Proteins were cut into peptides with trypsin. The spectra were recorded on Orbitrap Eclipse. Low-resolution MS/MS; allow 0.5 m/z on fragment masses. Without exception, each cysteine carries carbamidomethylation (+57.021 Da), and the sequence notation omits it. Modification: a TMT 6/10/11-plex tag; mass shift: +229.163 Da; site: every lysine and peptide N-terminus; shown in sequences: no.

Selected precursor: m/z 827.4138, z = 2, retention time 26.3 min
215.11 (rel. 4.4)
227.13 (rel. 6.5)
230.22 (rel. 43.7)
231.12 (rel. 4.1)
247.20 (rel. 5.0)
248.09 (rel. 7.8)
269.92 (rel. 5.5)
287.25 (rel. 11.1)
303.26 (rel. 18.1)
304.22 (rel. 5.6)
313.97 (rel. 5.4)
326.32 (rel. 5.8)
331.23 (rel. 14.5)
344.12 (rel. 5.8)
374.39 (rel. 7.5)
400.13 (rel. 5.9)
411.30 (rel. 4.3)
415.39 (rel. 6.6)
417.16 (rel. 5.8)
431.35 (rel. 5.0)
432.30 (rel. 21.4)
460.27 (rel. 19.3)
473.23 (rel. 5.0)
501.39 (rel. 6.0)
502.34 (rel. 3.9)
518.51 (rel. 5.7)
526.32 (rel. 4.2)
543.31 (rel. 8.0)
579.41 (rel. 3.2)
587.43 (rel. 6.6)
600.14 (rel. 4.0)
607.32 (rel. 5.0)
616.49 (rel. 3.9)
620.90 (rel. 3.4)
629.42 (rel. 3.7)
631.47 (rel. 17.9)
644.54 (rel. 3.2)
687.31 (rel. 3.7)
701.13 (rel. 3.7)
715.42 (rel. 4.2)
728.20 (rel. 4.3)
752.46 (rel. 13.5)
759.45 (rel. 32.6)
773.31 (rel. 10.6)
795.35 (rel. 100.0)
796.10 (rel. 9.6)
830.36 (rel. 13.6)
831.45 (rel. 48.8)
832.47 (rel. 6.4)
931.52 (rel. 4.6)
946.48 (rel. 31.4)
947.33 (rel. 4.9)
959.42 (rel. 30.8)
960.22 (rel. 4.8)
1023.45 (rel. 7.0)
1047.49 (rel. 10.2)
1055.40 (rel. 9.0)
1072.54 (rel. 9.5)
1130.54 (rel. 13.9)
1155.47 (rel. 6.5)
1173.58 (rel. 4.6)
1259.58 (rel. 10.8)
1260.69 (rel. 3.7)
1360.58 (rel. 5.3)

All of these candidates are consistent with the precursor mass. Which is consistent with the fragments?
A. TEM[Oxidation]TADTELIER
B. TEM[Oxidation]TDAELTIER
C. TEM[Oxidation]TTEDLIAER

Which one? B, TEM[Oxidation]TDAELTIER.

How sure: very high, 99%
Explained peaks:
303.26,a1
331.23,b1
400.13,y3-NH3
417.16,y3
432.30,a2
460.27,b2
579.41,a3
607.32,b3
631.47,y5
795.35,a5
831.45,y7
832.47,y7 iso1
946.48,y8
947.33,y8 iso1
1023.45,b7
1047.49,y9